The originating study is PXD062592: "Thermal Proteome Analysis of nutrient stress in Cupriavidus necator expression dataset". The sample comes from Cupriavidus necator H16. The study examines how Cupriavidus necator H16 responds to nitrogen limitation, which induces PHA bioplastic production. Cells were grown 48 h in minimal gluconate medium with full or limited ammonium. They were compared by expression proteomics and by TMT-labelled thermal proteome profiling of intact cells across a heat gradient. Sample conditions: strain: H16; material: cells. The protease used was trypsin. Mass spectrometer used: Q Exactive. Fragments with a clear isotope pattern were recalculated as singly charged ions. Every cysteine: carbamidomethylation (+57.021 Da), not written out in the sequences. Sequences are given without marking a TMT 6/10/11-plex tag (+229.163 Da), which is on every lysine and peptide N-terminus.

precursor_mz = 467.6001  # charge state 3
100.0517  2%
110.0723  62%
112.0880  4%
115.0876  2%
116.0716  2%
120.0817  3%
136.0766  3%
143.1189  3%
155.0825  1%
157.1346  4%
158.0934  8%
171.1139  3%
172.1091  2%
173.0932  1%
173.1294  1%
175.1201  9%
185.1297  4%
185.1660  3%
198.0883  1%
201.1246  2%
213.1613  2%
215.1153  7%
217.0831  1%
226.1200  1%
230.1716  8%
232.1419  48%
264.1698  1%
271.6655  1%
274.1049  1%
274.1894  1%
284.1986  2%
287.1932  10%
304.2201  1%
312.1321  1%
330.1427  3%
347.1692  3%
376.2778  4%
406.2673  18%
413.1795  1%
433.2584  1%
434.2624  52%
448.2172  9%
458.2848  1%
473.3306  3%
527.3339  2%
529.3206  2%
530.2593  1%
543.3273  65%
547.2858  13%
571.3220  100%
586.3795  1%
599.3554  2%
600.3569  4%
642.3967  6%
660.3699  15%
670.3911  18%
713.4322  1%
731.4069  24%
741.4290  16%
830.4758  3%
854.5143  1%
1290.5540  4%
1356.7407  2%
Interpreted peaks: 175.1201 -> y1; 232.1419 -> y2; 347.1692 -> y3; 448.2172 -> y4; 547.2858 -> y5; 660.3699 -> y6; 731.4069 -> y7; 830.4758 -> y8; 287.1932 -> b1; 434.2624 -> b2; 571.3220 -> b3; 670.3911 -> b4; 741.4290 -> b5; 854.5143 -> b6; 158.0934 -> y1-NH3; 215.1153 -> y2-NH3; 330.1427 -> y3-NH3; 530.2593 -> y5-NH3; 406.2673 -> a2; 543.3273 -> a3; 642.3967 -> a4; 713.4322 -> a5; 143.1189 -> int. VA-CO; 157.1346 -> int. AL-CO; 171.1139 -> int. VA; 173.1294 -> int. VT-CO; 185.1297 -> int. AL; 185.1660 -> int. LV-CO; 201.1246 -> int. VT; 213.1613 -> int. LV; 217.0831 -> int. TD; 274.1049 -> int. TDG; 284.1986 -> int. VAL; 110.0723 -> Imm-H; 112.0880 -> Imm-R-NH3; 120.0817 -> Imm-F; 230.1716 -> whole tag
Leading candidate: GFHVALVTDGR
Estimated confidence: 0.99
Modified residues: only the fixed ones
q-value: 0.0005
Protein match: Phosphogluconate dehydratase (edd2, Q0JY25)
Observed mass: 1399.778 Da
Residues the ladder does not order: none